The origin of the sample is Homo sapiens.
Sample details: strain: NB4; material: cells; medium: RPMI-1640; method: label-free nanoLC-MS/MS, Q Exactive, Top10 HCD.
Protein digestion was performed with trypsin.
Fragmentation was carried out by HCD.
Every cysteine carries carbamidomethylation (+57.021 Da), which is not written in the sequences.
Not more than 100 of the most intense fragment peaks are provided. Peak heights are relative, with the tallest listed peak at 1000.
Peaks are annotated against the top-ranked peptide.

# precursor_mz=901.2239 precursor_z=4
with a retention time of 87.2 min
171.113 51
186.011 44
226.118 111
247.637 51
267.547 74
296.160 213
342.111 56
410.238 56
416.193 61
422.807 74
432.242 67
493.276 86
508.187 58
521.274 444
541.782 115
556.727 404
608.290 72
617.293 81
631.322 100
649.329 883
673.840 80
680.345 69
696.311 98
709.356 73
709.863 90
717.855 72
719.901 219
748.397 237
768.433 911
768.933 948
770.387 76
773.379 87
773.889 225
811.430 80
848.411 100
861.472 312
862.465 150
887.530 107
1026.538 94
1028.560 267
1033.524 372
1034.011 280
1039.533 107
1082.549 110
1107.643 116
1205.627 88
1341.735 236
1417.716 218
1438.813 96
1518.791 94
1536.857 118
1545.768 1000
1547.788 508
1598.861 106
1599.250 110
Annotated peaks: 649.329 [y6], 748.397 [y7], 861.472 [y8], 1341.735 [y13], 1438.813 [y14], 719.901 [y14^2+], 768.433 [y15^2+], 1028.560 [y20^2+], 171.113 [b2], 617.293 [b13^2+], 673.840 [b14^2+], 1417.716 [b15], 709.356 [b15^2+], 1545.768 [b16], 773.379 [b16^2+], 1033.524 [b21^2+], 631.322 [y6-18], 608.290 [b13-18^2+], 226.118 [internal QP], 296.160 [internal PPT], 410.238 [internal LAQP], 416.193 [internal PNGF], 521.274 [internal PPTPQ], 709.863 [b15^2+ isotope], 768.933 [y15^2+ isotope]
Proposed sequence: LGSDFGSSRPAASLAQPPTPQPPPVNGILVPNGFSK as its M+1 isotope
Probability correct: 80%
Competing matches: n/a
Observed mass: 3600.866 Da (M+1 peak)